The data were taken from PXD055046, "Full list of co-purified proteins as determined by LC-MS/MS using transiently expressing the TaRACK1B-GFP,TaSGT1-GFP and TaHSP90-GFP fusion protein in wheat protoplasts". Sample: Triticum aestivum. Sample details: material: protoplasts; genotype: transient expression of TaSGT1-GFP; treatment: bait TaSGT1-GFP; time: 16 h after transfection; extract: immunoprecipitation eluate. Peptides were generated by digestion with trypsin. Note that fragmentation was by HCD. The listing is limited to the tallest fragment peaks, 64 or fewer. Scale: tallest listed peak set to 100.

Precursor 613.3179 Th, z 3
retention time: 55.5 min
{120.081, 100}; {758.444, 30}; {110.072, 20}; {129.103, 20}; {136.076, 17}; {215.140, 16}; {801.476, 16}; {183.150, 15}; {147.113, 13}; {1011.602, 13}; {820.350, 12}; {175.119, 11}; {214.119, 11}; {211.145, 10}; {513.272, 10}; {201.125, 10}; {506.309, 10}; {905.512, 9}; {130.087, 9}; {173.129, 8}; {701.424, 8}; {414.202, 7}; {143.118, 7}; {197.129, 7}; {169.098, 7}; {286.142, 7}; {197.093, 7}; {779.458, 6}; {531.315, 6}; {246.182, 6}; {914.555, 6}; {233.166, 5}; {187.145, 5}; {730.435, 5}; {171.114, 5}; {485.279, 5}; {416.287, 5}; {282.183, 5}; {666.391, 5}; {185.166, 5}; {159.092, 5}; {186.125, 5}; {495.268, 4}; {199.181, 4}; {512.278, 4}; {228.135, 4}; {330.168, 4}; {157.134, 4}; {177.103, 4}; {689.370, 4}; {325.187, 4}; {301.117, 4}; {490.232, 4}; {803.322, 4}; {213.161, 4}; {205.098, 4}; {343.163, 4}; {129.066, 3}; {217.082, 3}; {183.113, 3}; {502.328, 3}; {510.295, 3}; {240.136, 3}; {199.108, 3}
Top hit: LTQM(+15.99)NTDLFGGIDAVVK
Confidence: high, 99%
Also possible: n/a
Modified residues: oxidation on M4; Calculated monoisotopic mass: 1836.9292 Da; Matched intensity: 54%; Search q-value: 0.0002; Measured neutral mass: 1836.932 Da; Order taken from the database: L1-T2, Q3-M4, N5-D7, G11-I12
Identified fragments:
{120.081, 100} = F immonium; {758.444, 30} = y8; {110.072, 20} = ?; {129.103, 20} = y1-18; {136.076, 17} = ?; {215.140, 16} = b2; {801.476, 16} = ?; {183.150, 15} = ?; {147.113, 13} = y1; {1011.602, 13} = ?; {820.350, 12} = b7; {175.119, 11} = ?; {214.119, 11} = ?; {211.145, 10} = ?; {513.272, 10} = ?; {201.125, 10} = ?; {506.309, 10} = ?; {905.512, 9} = y9; {130.087, 9} = y1-17; {173.129, 8} = y3^2; {701.424, 8} = y7; {414.202, 7} = ?; {143.118, 7} = internal GI-28; {197.129, 7} = b2-18; {169.098, 7} = ?; {286.142, 7} = internal GID; {197.093, 7} = ?; {779.458, 6} = ?; {531.315, 6} = y5; {246.182, 6} = y2; {914.555, 6} = ?; {233.166, 5} = ?; {187.145, 5} = a2; {730.435, 5} = ?; {171.114, 5} = internal GI; {485.279, 5} = ?; {416.287, 5} = y4; {282.183, 5} = ?; {666.391, 5} = ?; {185.166, 5} = ?; {159.092, 5} = ?; {186.125, 5} = ?; {495.268, 4} = ?; {199.181, 4} = ?; {512.278, 4} = ?; {228.135, 4} = internal GGI; {330.168, 4} = internal TDL; {157.134, 4} = ?; {177.103, 4} = internal FG-28; {689.370, 4} = ?; {325.187, 4} = b3-18; {301.117, 4} = ?; {490.232, 4} = b4; {803.322, 4} = b7-17; {213.161, 4} = ?; {205.098, 4} = internal FG; {343.163, 4} = internal GGID; {129.066, 3} = ?; {217.082, 3} = internal TD; {183.113, 3} = ?; {502.328, 3} = ?; {510.295, 3} = ?; {240.136, 3} = ?; {199.108, 3} = ?